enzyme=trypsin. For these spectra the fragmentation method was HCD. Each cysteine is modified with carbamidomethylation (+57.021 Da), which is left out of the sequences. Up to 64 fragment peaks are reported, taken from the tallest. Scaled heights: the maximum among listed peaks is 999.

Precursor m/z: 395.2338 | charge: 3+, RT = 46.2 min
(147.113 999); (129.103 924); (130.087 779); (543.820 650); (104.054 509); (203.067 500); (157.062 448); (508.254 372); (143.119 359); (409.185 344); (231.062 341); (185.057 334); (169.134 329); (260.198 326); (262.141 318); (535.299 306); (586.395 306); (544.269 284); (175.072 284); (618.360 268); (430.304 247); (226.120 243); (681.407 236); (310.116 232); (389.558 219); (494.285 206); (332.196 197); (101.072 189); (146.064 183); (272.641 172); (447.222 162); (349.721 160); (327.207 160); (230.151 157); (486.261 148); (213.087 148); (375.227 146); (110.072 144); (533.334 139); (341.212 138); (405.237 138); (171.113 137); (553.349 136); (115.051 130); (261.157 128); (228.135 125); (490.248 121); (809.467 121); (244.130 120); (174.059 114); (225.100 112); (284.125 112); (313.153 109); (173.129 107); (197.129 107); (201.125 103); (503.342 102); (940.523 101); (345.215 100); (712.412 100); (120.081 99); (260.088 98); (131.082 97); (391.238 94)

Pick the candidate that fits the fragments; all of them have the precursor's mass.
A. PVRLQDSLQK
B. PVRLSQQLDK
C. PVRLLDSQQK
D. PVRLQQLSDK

Candidate B, PVRLSQQLDK.

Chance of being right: 99%
Peak annotations: 147.113 [y1], 262.141 [y2], 375.227 [y3], 494.285 [y8 2+], 543.820 [y9 2+], 197.129 [b2], 553.349 [b5], 681.407 [b6], 341.212 [b6 2+], 809.467 [b7], 405.237 [b7 2+], 129.103 [y1-H2O], 130.087 [y1-NH3], 244.130 [y2-H2O], 486.261 [y4-NH3], 169.134 [a2], 389.558 [p-NH3 3+], 101.072 [imm Q]